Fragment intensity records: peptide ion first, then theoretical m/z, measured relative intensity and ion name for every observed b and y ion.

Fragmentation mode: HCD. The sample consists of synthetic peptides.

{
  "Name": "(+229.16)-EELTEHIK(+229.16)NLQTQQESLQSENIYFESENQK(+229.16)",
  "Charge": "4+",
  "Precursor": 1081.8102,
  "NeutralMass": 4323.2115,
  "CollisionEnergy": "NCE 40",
  "mass_to_charge": [1081.5728,376.2757,834.4518,897.5117,1110.5629,831.4297,618.3773,1273.6262,776.9404,963.4944,833.4824,1140.6155,719.9189,968.4886,1012.0649,760.7460,484.7480,504.3343,1076.0941,1184.1315,717.7319,488.2554,747.4199,948.0356,598.6769,601.3395,675.0457,789.7567,359.2128,702.3871,555.9907,870.1376,518.2960,632.3595,827.4514,1240.6735],
  "i": [100,43,38,34,28,27,26,25,23,22,21,20,19,19,18,17,15,15,14,14,13,12,12,12,11,11,10,10,9,9,7,7,6,6,6,5],
  "label": ["b7","y1","y5","b11(2+)","y7","b5","y3","y8","b9(2+)","y6","b10(2+)","b15(2+)","b8(2+)","b6","b13(2+)","b15(3+)","b6(2+)","y2","b14(2+)","b16(2+)","b14(3+)","b2","y4","b12(2+)","b11(3+)","b3","b13(3+)","b16(3+)","b1","b4","b10(3+)","b18(3+)","b9(3+)","b12(3+)","b17(3+)","b17(2+)"]
}

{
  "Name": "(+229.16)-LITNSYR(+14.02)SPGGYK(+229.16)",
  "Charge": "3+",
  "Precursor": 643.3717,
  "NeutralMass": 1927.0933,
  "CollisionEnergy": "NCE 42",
  "mass_to_charge": [343.2543,750.4348,653.3820,376.2757,456.3383,837.4668,758.4610,671.4290,375.7210,596.3605,557.3860,793.4304,736.8884,921.5243,539.3391,546.3242,686.3646,419.2370,695.3880,589.8402,629.3431,776.9197,1585.8535,638.3666],
  "i": [100,93,56,53,48,42,40,32,29,27,23,22,15,15,14,10,9,7,5,3,3,3,3,2],
  "label": ["b1","y5","y4","y1","b2","y6","b5","b4","y5(2+)","y3","b3","y12(2+)","y11(2+)","b6","y2","b7(2+)","y10(2+)","y6(2+)","b11(2+)","b8(2+)","y9(2+)","b12(2+)","y12","b9(2+)"]
}

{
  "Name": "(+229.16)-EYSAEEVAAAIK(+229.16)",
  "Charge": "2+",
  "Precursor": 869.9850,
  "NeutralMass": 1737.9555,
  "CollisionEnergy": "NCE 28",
  "mass_to_charge": [376.2757,702.4711,359.2128,489.3598,560.3969,938.4305,631.4340,1037.4989,809.3879,522.2761,1108.5360,801.5396,1250.6102,930.5822,1179.5731,609.3082,1363.6943,680.3453,1217.6938,1059.6248,1380.7572,1130.6619],
  "i": [100,57,51,48,48,48,40,39,34,28,27,26,25,22,22,20,19,17,16,13,13,11],
  "label": ["y1","y5","b1","y2","y3","b6","y4","b7","b5","b2","b8","y6","b10","y7","b9","b3","b11","b4","y10","y8","y11","y9"]
}

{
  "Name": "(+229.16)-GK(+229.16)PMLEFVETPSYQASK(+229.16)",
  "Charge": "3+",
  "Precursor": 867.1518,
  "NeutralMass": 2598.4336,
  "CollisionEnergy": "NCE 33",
  "mass_to_charge": [557.8384,631.3726,534.3448,463.3078,1009.5516,376.2757,662.4034,644.4496,745.4281,493.3171,680.9068,436.7751,912.4988,825.4668,1114.6694,322.7284,1261.7379,872.5428,985.6269,1110.5992,795.9519,1239.6418,505.2794,287.1917,1360.8063,1489.8489,371.2548,741.5023,1338.7102,1590.8966],
  "i": [100,57,56,48,38,31,28,25,23,22,22,21,15,14,14,8,8,7,6,6,5,5,4,3,3,3,2,1,1,1],
  "label": ["b6(2+)","b7(2+)","y3","y2","y7","y1","y4","b2","b9(2+)","b5(2+)","b8(2+)","b4(2+)","y6","y5","b6","b2(2+)","b7","b4","b5","y8","b10(2+)","y9","y7(2+)","b1","b8","b9","b3(2+)","b3","y10","b10"]
}

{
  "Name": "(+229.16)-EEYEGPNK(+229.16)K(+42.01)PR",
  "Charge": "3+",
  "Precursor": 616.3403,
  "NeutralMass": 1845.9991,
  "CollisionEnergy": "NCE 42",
  "mass_to_charge": [488.2554,534.3298,359.2128,272.1717,651.3187,780.3613,837.3828,175.1190,680.3828,703.3718,836.9510,442.2773,744.9041,1067.6523,505.8191,598.8511,400.2712,788.4246,1048.4785,1196.6949,1010.6309,799.5352,1359.7582],
  "i": [100,82,62,60,57,52,47,38,29,24,24,23,18,17,15,15,11,11,10,9,8,4,4],
  "label": ["b2","y7(2+)","b1","y2","b3","b4","b5","y1","y9(2+)","b8(2+)","b10(2+)","y3","y10(2+)","y7","y6(2+)","y8(2+)","y4(2+)","b9(2+)","b7","y8","y6","y4","y9"]
}

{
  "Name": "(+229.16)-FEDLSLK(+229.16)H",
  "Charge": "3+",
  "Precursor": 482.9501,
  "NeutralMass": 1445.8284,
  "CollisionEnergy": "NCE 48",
  "mass_to_charge": [621.3082,156.0768,506.2812,377.2386,513.3347,734.3922,821.4243,257.1710,626.4187,713.4507],
  "i": [100,54,26,19,12,9,6,2,2,2],
  "label": ["b3","y1","b2","b1","y2","b4","b5","y2(2+)","y3","y4"]
}

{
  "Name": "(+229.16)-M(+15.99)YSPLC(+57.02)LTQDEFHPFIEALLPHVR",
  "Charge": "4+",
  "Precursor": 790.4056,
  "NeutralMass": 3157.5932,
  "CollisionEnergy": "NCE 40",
  "mass_to_charge": [1291.7521,508.2990,627.3010,837.4378,805.5043,934.5469,377.2056,540.2689,997.4684,175.1190,621.3831,1047.6310,1194.6993,734.4672,1428.8110,411.2463,254.6532,274.1874,1025.0312,714.9092,1110.5525,1575.8794,206.1268,910.4781,1081.5732,646.3797,724.3537,1211.6002,1213.0740,1819.9490],
  "i": [100,65,62,40,20,20,18,16,16,15,14,14,12,11,10,7,6,4,4,3,3,3,2,2,2,1,1,1,1,1],
  "label": ["y11","y4","b3","b5","y7","y8","b1","b2","b6","y1","y5","y9","y10","y6","y12","y3","y4(2+)","y2","y17(2+)","y12(2+)","b7","y13","y3(2+)","y15(2+)","y18(2+)","y11(2+)","b4","b8","b18(2+)","y15"]
}

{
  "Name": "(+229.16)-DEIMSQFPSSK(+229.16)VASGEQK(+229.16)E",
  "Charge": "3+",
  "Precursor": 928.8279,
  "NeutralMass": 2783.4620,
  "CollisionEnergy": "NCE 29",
  "mass_to_charge": [852.9803,854.9526,940.0054,977.5101,904.4869,1099.5800,474.2397,587.3238,926.5145,1080.5233,1034.0598,933.4549,819.4410,906.4730,345.1971,1076.5785,1156.1221,983.5214,718.3643,805.3963,633.3769,717.4219],
  "i": [100,57,56,53,52,51,49,49,49,45,44,41,38,37,36,36,32,31,28,25,20,14],
  "label": ["y12(2+)","b11(2+)","b13(2+)","y7","b12(2+)","y16(2+)","b2","b3","y13(2+)","b7","y15(2+)","b6","y5","y6","b1","y8","y17(2+)","b14(2+)","b4","b5","y3","y9(2+)"]
}

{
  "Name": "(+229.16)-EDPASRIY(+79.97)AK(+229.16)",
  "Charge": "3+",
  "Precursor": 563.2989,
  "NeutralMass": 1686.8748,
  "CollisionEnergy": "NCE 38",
  "mass_to_charge": [607.8284,474.2397,376.2757,443.2350,690.3425,447.3128,359.2128,642.3297,523.7835,803.4266,402.2169,480.2675,571.2925,665.3419,621.2919,656.8104,729.3616,499.7770],
  "i": [100,93,10,10,9,8,7,7,5,5,3,3,3,3,2,2,2,1],
  "label": ["y8(2+)","b2","y1","b6(2+)","y3","y2","b1","b4","y6(2+)","y4","y4(2+)","y5(2+)","b3","y9(2+)","b8(2+)","b9(2+)","b5","b7(2+)"]
}

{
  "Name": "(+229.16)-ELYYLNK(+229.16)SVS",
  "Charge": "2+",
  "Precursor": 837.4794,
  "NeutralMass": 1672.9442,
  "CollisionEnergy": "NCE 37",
  "mass_to_charge": [359.2128,635.3602,472.2969,798.4235,735.4238,911.5076,691.9078,763.4511,876.5352,1039.5985,1202.6619,784.9581,1025.5505,649.4082,1315.7460,1382.8083],
  "i": [100,90,86,77,61,47,42,42,36,34,26,25,25,24,24,2],
  "label": ["b1","b3","b2","b4","b8(2+)","b5","b7(2+)","y5","y6","y7","y8","b9(2+)","b6","y4","y9","b7"]
}

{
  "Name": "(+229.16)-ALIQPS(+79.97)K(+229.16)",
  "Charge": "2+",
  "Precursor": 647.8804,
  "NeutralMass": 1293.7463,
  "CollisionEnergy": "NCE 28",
  "mass_to_charge": [655.4340,376.2757,527.3754,414.2914,301.2073,640.3268],
  "i": [100,64,57,44,32,13],
  "label": ["b4","y1","b3","b2","b1","y3"]
}

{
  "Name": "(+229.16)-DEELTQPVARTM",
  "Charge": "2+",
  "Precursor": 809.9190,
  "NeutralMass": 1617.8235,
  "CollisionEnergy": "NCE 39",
  "mass_to_charge": [345.1971,603.2823,716.3664,474.2397,945.4727,817.4141,674.3654,251.1060,1274.6409,1145.5983,1016.5557,150.0583,684.8697,903.4717,802.4240,478.2442],
  "i": [100,74,42,36,32,28,27,16,16,11,10,9,9,9,8,6],
  "label": ["b1","b3","b4","b2","b6","b5","y6","y2","y11","y10","y9","y1","b10(2+)","y8","y7","y4"]
}